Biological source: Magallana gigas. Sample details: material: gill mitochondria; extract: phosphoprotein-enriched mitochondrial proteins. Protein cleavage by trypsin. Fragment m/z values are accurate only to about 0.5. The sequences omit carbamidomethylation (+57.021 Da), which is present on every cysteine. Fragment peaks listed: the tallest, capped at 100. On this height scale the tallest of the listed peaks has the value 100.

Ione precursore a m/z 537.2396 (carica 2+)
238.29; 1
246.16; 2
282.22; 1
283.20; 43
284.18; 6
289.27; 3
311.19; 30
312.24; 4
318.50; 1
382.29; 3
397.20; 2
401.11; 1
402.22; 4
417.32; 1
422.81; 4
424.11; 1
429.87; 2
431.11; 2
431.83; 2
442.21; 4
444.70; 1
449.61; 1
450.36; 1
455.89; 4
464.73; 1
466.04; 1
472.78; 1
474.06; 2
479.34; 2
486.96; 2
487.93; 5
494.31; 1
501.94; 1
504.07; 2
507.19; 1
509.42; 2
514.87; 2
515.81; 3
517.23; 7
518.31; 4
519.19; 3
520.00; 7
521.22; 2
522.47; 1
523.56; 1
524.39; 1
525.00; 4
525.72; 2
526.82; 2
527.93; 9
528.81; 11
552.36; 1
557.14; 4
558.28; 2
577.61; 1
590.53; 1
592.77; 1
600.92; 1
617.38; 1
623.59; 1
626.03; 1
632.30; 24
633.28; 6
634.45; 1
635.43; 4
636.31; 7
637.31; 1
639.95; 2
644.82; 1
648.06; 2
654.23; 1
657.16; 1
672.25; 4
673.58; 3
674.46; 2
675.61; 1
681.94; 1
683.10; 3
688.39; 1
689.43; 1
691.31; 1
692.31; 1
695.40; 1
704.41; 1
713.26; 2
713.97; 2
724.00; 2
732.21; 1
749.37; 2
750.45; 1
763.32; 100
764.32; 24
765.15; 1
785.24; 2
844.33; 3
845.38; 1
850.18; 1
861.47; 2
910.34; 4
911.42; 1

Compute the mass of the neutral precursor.
Multiplying (m/z − 1.00728) by 2 gives a neutral mass of 1072.465 Da.

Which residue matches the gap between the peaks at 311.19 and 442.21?
Taking the difference yields 131.02, in agreement with methionine (M), residue mass 131.04.

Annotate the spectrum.
y6 763.32
a2 283.20
b2 311.19
y6 isotope 764.32
y5 632.30
p-H2O 2+ 527.93
y4 517.23
y5 isotope 633.28
y3 402.22
y7 910.34
b5 672.25
b3 442.21
b4 557.14
y2 289.27
b4 isotope 558.28
y7 isotope 911.42

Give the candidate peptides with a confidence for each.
{"YFMDDLNR": 0.99}

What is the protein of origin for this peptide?
Guanine nucleotide-binding protein subunit alpha-12 (CGI_10020412, K1RBW4), residues 151 to 158; the same sequence is also encoded elsewhere (other genes: 1).